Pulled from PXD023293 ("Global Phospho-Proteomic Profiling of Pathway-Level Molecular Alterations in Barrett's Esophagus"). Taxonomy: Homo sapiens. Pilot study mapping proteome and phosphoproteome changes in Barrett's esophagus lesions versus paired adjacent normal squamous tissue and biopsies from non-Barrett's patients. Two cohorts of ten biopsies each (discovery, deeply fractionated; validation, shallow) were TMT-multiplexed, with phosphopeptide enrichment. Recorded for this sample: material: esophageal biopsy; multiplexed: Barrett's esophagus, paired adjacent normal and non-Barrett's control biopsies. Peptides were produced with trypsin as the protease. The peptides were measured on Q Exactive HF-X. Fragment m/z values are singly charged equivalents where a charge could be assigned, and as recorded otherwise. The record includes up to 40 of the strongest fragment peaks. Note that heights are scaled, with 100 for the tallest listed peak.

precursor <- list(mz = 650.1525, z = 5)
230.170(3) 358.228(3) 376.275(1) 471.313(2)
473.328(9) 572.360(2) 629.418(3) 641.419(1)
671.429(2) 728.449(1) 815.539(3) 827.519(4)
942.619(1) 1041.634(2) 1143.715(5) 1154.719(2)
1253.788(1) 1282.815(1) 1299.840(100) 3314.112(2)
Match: (+229.16)-K(+229.16)LDPEIVPEEK(+229.16)DC(+57.02)GDAEGNSK(+229.16)
Assignment confidence: very likely, 90%
Elemental formula: C128[13C]16H236N30[15N]4O47S
Calculated monoisotopic mass: 3245.7261 Da
Mass error: +0.0 ppm
Explained intensity: 8%
Backbone bonds with an ion: 5 of 20
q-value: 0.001
From protein: mRNA cap guanine-N(7) methyltransferase (RNMT, O43148)
Position in protein: 83-103
Ions assigned: 230.170 whole tag | 376.275 y1 | 815.539 b3 | 1041.634 b5 | 1154.719 b6 | 1253.788 b7